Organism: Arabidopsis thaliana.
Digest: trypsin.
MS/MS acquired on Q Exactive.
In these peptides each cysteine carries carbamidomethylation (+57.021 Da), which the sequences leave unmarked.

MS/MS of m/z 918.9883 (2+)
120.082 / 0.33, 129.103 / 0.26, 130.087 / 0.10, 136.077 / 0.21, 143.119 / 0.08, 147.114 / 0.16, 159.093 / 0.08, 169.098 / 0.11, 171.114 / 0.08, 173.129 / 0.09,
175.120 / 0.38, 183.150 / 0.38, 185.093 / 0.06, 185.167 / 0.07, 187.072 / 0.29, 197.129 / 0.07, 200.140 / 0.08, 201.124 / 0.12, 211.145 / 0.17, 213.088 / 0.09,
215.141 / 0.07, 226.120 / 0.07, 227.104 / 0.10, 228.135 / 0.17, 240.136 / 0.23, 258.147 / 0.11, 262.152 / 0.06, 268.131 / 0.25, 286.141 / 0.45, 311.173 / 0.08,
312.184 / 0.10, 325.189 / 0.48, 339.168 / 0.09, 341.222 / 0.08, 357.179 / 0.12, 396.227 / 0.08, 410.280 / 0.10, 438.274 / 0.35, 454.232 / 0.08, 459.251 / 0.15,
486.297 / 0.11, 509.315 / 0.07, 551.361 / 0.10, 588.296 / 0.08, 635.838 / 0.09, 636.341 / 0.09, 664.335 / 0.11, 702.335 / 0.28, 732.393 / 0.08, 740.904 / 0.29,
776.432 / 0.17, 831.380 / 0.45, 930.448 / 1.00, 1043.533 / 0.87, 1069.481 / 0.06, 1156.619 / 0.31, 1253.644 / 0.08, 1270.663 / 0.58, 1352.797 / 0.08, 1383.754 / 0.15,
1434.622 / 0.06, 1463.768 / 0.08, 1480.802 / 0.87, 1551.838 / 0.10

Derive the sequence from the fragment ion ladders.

Given a precursor m/z of 918.9883 and a charge of 2+, the neutral mass equals 1835.962 Da.

Stepping through the y ions from the C-terminus, beginning from water plus a proton (19.018):
y1 175.120: +156.102 = R
y2 312.184: +137.064 = H
y3 459.251: +147.067 = F
y4 588.296: +129.045 = E
y5 702.335: +114.039 = N
y6 831.380: +129.045 = E
y7 930.448: +99.068 = V
y8 1043.533: +113.085 = L/I
y9 1156.619: +113.086 = L/I
y10 1270.663: +114.044 = N
y11 1383.754: +113.091 = L/I
y12 1480.802: +97.048 = P
y13 1551.838: +71.036 = A
Going from the last y ion to the whole peptide (MH+): 285.13 = perhaps E + R, or V + W (order unknown)

b series, reading in from the N-terminus, initial value a proton (1.007):
b? 187.072: +186.065 = perhaps W, or A + D, or E + G (order unknown)
b? 286.141: +99.069 = V
b? 357.179: +71.038 = A
b? 454.232: +97.053 = P

So far the sequence reads [gap 186.065]VAPLNLLVENEFHR, with masses in place of the unread parts. Leu and Ile weigh the same, so both are written L.

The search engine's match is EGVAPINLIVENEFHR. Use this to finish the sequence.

Gap 186.065 -> EG (186.064)
Calculated mass 1835.953 Da; observed 1835.962 Da.

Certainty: very strong
Interpreted peaks: imm. F at 120.082, internal VA-CO at 143.119, internal AP at 169.098, internal VA at 171.114, y1 at 175.120, internal PI-CO at 183.150, b2 at 187.072, internal IN-CO at 200.140, internal PI at 211.145, internal IN at 228.135, a3 at 258.147, b3-H2O at 268.131, b3 at 286.141, y2 at 312.184, internal PIN at 325.189, b4-H2O at 339.168, internal INL at 341.222, b4 at 357.179, internal APIN at 396.227, internal PINL at 438.274, b5 at 454.232, y3 at 459.251, internal PINLI at 551.361, y4 at 588.296, y10 2+ at 635.838, y10 2+ 13C at 636.341, b7-NH3 at 664.335, y5 at 702.335, y12-NH3 2+ at 732.393, y12 2+ at 740.904, y6 at 831.380, y7 at 930.448, y8 at 1043.533, y9 at 1156.619, y10-NH3 at 1253.644, y10 at 1270.663, y11 at 1383.754, y12-NH3 at 1463.768, y12 at 1480.802, y13 at 1551.838